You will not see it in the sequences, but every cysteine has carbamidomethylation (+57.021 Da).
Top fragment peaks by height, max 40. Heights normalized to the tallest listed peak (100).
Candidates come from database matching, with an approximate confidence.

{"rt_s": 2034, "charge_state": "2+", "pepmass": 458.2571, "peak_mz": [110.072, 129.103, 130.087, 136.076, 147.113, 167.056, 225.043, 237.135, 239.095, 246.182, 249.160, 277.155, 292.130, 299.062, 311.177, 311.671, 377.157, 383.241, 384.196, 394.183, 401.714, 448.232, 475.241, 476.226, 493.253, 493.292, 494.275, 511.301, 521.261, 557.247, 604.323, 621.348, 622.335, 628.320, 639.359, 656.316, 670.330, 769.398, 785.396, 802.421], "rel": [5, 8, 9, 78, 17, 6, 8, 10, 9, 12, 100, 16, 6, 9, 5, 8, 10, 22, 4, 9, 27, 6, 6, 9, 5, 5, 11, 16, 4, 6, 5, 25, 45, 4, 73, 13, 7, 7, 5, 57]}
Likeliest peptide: LYQQHVK
Confidence in the match: confident, 99%
Modified residues: none
Share of listed intensity explained: 82%
Source protein: Docking protein 3 (DOK3, Q7L591)
Position in protein: 69-75
Taxon: Homo sapiens
Assignments: immonium H = 110.072; y1-H2O = 129.103; y1-NH3 = 130.087; immonium Y = 136.076; y1 = 147.113; int(HV) = 237.135; y2 = 246.182; a2 = 249.160; b2 = 277.155; int(YQ) = 292.130; y5-NH3++ = 311.671; y3 = 383.241; int(QQH) = 394.183; y6++ = 401.714; int(QQHV) = 493.253; y4-H2O = 493.292; y4-NH3 = 494.275; y4 = 511.301; int(YQQH) = 557.247; y5-NH3 = 622.335; y5 = 639.359; b5 = 670.330; b6 = 769.398; y6-NH3 = 785.396; y6 = 802.421

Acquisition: Species of origin: Homo sapiens. The fragmentation method was HCD.